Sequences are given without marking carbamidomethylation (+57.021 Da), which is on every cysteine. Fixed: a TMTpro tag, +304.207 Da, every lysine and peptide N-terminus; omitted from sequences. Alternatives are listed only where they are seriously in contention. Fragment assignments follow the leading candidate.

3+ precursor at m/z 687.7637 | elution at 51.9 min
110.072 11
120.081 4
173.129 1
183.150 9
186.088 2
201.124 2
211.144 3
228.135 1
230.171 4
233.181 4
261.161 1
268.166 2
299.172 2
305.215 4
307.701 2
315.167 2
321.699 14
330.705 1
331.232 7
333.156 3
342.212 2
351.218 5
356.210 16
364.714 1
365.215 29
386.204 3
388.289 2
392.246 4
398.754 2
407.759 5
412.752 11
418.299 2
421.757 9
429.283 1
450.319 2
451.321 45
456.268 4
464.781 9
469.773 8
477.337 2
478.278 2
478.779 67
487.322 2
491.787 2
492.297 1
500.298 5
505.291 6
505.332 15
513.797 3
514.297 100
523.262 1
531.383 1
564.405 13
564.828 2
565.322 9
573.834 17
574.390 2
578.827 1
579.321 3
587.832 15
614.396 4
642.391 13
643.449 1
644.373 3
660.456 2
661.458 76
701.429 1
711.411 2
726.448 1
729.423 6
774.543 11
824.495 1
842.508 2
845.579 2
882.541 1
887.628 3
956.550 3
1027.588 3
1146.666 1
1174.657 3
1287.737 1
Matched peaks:
H immonium: 110.072
F immonium: 120.081
SL-CO internal: 173.129
LP-CO internal: 183.150
NA internal: 186.088
SL internal: 201.124
LP internal: 211.144
LN internal: 228.135
FL internal: 261.161
LNA internal: 299.172
whole tag: 305.215
SLN internal: 315.167
b3^2: 321.699
y3^2: 331.232
NAF internal: 333.156
b4-H2O^2: 356.210
b4^2: 365.215
SLNA internal: 386.204
b1: 392.246
b5-H2O^2: 412.752
b5^2: 421.757
y1: 451.321
b6-H2O^2: 469.773
a2: 477.337
b6^2: 478.779
b2-H2O: 487.322
b7-H2O^2: 505.291
b2: 505.332
b7^2: 514.297
y2: 564.405
b8-H2O^2: 578.827
b8-NH3^2: 579.321
b8^2: 587.832
a3: 614.396
b3: 642.391
y3-H2O: 643.449
b9^2: 644.373
y3: 661.458
a4: 701.429
b4-H2O: 711.411
b4: 729.423
y4: 774.543
b5-H2O: 824.495
b5: 842.508
y5: 887.628
b6: 956.550
b7: 1027.588
a8: 1146.666
b8: 1174.657
b9: 1287.737
Possible identities:
1. SLHSLNAFLLPIK, 0.99
Monoisotopic mass: 2060.2643 Da
Precursor error: +2.4 ppm
Share of listed intensity explained: 85%
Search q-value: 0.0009
From protein: GMP synthase [glutamine-hydrolyzing] (GMPS, P49915)
Protein's organism: Homo sapiens
Measured neutral mass: 2060.269 Da
Peptide ends: one end was not made by the enzyme

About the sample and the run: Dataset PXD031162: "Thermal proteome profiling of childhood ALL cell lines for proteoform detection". Derived from Homo sapiens. Sample conditions: material: cells; health: childhood B cell precursor acute lymphoblastic leukemia; extract: soluble protein after heat treatment; fraction: 56. Digested with trypsin. Spectra from Q Exactive HF, fragmentation method HCD.